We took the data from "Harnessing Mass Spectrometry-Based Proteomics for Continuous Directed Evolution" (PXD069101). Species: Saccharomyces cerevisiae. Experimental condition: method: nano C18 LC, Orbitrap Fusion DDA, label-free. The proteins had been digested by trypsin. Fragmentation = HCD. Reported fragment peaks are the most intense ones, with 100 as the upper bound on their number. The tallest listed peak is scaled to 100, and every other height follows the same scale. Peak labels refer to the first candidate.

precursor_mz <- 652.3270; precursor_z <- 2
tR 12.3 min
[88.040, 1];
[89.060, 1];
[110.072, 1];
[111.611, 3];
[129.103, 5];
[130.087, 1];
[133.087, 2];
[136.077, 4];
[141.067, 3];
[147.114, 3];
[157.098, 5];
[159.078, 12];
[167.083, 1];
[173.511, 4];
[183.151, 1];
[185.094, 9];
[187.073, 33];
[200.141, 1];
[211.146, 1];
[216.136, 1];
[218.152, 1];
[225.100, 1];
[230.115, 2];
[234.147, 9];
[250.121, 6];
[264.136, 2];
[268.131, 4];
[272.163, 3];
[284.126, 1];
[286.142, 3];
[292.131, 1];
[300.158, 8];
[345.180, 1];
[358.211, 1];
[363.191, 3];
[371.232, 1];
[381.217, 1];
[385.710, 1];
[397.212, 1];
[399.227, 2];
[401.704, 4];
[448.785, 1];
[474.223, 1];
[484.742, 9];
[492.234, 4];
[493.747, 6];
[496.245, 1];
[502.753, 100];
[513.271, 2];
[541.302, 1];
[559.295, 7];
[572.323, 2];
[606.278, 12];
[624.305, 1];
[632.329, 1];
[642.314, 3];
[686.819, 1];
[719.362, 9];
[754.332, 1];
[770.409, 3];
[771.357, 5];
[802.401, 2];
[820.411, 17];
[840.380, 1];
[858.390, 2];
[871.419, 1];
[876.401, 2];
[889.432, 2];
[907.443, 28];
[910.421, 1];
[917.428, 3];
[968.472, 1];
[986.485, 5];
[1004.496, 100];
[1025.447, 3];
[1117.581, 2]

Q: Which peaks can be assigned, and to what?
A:
mz,ion
147.114,y1
234.147,y2
363.191,y3
492.234,y4
606.278,y5
719.362,y6
820.411,y7
907.443,y8
1004.496,y9
502.753,y9(2+)
1117.581,y10
559.295,y10(2+)
187.073,b2
300.158,b3
397.212,b4
129.103,y1-18
130.087,y1-17
216.136,y2-18
345.180,y3-18
474.223,y4-18
802.401,y7-18
401.704,y7-18(2+)
889.432,y8-18
986.485,y9-18
493.747,y9-18(2+)
159.078,a2
272.163,a3
157.098,int(PS-28)
167.083,int(PS-18)
183.151,int(IP-28)
185.094,int(PS)
211.146,int(IP)
268.131,int(PST-18)
286.142,int(PST)
399.227,int(IPST)
513.271,int(PSTLN)
642.314,int(PSTLNE)

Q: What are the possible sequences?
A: GEIPSTLNEESK, probability 0.99

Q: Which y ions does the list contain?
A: y1, y2, y3, y4, y5, y6, y7, y8, y9 and y10.